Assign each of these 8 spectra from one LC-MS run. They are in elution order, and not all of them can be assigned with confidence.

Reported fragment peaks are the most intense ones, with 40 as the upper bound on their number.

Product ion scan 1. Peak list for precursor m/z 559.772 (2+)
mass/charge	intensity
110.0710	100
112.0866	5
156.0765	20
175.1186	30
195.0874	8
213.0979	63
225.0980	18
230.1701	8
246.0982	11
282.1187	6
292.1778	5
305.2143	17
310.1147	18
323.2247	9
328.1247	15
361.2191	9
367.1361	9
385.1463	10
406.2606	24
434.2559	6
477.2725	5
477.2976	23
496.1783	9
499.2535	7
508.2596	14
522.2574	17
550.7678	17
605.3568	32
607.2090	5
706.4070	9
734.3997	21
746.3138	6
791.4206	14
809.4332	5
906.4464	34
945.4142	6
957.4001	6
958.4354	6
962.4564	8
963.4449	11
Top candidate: [TMTpro]-TAQEGDHG
Estimated confidence: 99%
Also possible: n/a
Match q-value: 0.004
Organism: Homo sapiens
Observed mass: 1117.529 Da
Ion assignments: y2 213.0979, y3 328.1247, y4 385.1463, b1 406.2606, b2 477.2976, b3 605.3568, b4 734.3997, b5 791.4206, b6 906.4464, b7(2+) 522.2574, y2-18 195.0874, y3-18 310.1147, y4-18 367.1361, y5-18 496.1783, a4 706.4070, p-18(2+) 550.7678, imm. H 110.0710, whole tag 305.2143

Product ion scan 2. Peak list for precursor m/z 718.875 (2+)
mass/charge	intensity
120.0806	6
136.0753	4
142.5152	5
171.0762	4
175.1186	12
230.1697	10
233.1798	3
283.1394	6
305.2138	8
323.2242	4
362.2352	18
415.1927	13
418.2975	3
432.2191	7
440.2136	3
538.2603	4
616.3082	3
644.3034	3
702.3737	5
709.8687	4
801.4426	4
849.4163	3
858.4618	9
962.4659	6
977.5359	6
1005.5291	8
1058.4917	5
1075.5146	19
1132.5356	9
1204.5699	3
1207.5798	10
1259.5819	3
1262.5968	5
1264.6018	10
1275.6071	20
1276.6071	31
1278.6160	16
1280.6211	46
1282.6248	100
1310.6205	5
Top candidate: [TMTpro]-GP[Oxidation]P[Oxidation]GGVGFP[Oxidation]GSR
Estimated confidence: 75%
Also possible: n/a
Observed mass: 1435.735 Da
Ion assignments: y1 175.1186, y4 432.2191, y9 849.4163, y10 962.4659, y11 1075.5146, y11(2+) 538.2603, b1 362.2352, b5 702.3737, b6 801.4426, b7 858.4618, b8 1005.5291, y4-17 415.1927, y11-17 1058.4917, a8 977.5359, p-18(2+) 709.8687, P[Oxidation]P[Oxidation]GGV internal 440.2136, imm. F 120.0806, whole tag 305.2138

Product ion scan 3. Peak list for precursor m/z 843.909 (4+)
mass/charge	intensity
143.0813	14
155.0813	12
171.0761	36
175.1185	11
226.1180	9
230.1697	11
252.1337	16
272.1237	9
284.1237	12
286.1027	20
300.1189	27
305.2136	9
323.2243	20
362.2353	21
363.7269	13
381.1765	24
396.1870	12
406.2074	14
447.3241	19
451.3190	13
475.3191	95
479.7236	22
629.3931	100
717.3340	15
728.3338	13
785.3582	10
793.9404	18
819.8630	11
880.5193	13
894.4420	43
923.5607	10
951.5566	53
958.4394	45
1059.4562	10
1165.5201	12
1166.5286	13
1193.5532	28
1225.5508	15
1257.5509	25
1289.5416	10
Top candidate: no reliable match
Observed mass: 3371.607 Da

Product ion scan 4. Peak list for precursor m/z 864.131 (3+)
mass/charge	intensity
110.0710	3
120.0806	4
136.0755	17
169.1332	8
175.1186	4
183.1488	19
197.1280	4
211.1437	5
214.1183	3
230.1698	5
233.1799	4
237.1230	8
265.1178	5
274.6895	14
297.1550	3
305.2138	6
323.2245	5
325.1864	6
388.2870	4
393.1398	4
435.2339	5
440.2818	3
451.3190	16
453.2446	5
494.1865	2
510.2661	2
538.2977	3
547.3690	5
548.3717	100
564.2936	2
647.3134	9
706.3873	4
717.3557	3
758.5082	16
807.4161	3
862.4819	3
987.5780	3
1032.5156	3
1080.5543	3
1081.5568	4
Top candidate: YTPVQQGPVGVNVTYGGDPIPK[TMTpro]
Estimated confidence: 90%
Also possible: n/a
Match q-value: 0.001
Organism: Homo sapiens
Observed mass: 2589.371 Da
Ion assignments: y1 451.3190, y2 548.3717, y2(2+) 274.6895, y4 758.5082, y7 987.5780, b2 265.1178, b6 717.3557, a2 237.1230, PV-28 internal 169.1332, PI-28 internal 183.1488, PV internal 197.1280, PI internal 211.1437, VN internal 214.1183, PVQ internal 325.1864, YGGD internal 393.1398, PVQQ internal 453.2446, PVQQG internal 510.2661, imm. Y 136.0755, whole tag 305.2138

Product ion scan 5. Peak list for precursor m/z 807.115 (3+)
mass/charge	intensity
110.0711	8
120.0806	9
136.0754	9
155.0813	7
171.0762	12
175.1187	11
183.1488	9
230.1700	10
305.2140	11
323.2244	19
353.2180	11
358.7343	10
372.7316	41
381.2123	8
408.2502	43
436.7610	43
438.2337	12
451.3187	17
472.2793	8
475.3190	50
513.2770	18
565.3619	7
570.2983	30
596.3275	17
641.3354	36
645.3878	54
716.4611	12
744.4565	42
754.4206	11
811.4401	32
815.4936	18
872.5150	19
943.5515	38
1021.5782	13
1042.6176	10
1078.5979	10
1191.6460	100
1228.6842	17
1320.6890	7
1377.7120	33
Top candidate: [TMTpro]-GLP[Oxidation]GVAGAVGEP[Oxidation]GPLGIAGPP[Oxidation]GAR
Estimated confidence: 70%
Also possible: n/a
Observed mass: 2418.323 Da
Ion assignments: y1 175.1187, y5 513.2770, y6 570.2983, y7 641.3354, y8 754.4206, y9 811.4401, y11 1021.5782, y12 1078.5979, y13 1191.6460, y13(2+) 596.3275, y14 1320.6890, y15 1377.7120, b2 475.3190, b4 645.3878, b5 744.4565, b6 815.4936, b7 872.5150, b8 943.5515, b9 1042.6176, b11 1228.6842, a5 716.4611, GP internal 155.0813, P[Oxidation]G internal 171.0762, P[Oxidation]GPL internal 381.2123, P[Oxidation]GPLG internal 438.2337, whole tag 305.2140

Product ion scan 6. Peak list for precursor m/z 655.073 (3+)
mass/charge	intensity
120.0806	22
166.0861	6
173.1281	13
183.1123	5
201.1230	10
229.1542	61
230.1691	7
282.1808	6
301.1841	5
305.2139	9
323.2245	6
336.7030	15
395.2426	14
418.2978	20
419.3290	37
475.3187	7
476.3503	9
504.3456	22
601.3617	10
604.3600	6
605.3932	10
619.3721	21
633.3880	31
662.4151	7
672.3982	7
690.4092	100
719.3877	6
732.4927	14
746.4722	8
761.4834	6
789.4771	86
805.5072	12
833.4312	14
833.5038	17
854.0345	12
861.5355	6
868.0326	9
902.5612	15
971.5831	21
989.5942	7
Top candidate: [TMTpro]-LGGSAVISLE[Methyl]GK[TMTpro]PL
Estimated confidence: 35%
Also possible: n/a
Observed mass: 1962.197 Da
Ion assignments: y2 229.1542, y5 861.5355, b1 418.2978, b2 475.3187, b4 619.3721, b5 690.4092, b6 789.4771, b7 902.5612, b8 989.5942, b12(2+) 868.0326, b4-18 601.3617, b5-18 672.3982, b8-18 971.5831, a3 504.3456, a5 662.4151, a6 761.4834, IS-28 internal 173.1281, IS-18 internal 183.1123, IS internal 201.1230, E[Methyl]GK[TMTpro] internal 633.3880, LE[Methyl]GK[TMTpro] internal 746.4722, whole tag 305.2139

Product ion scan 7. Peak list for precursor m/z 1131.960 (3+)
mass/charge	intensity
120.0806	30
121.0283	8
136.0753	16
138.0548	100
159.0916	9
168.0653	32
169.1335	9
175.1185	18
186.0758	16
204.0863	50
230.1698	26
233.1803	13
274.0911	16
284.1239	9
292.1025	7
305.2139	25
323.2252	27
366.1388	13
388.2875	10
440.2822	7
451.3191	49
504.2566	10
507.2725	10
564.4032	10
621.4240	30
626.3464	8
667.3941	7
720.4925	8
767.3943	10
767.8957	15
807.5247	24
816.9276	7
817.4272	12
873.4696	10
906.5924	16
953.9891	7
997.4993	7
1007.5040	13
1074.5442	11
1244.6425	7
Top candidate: [TMTpro]-SDTQRDTTPLNVLC[Carbamidomethyl]SPGIQVVSVGIK[TMTpro] picked at isotope +1
Estimated confidence: 90%
Also possible: n/a
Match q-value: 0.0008
Organism: Homo sapiens
Observed mass: 3392.858 Da (M+1 peak)
Ion assignments: y1 451.3191, y2 564.4032, y3 621.4240, y4 720.4925, y5 807.5247, y6 906.5924, b2 507.2725, b6 1007.5040, b6(2+) 504.2566, b11(2+) 767.3943, b12(2+) 816.9276, b13(2+) 873.4696, whole tag 305.2139, b11(2+) iso1 767.8957, b12(2+) iso1 817.4272

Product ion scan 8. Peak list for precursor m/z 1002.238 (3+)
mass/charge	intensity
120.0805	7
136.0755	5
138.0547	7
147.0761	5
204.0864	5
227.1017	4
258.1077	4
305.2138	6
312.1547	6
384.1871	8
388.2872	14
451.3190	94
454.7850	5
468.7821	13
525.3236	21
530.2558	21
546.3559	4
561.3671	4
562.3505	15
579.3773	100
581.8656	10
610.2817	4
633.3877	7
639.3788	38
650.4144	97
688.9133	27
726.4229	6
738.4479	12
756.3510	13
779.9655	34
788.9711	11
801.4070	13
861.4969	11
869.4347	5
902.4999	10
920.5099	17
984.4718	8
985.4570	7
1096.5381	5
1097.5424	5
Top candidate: [TMTpro]-VHANPLLIDVVTYLVALIPEPSAQQ
Estimated confidence: 99%
Also possible: n/a
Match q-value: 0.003
Organism: Homo sapiens
Observed mass: 3003.692 Da
Ion assignments: y1 147.0761, y5 530.2558, y7 756.3510, y8 869.4347, b4 726.4229, b6(2+) 468.7821, b7(2+) 525.3236, b8(2+) 581.8656, b9(2+) 639.3788, b10(2+) 688.9133, b11(2+) 738.4479, b12(2+) 788.9711, y2-17 258.1077, b12-18(2+) 779.9655, b13-18(2+) 861.4969, PSAQ internal 384.1871, PEPSAQ internal 610.2817, imm. Y 136.0755, whole tag 305.2138

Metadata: Organism of origin: Homo sapiens. Peptides were produced with trypsin as the protease. Mass spectrometer: Orbitrap Exploris 480. Fragmentation method: HCD.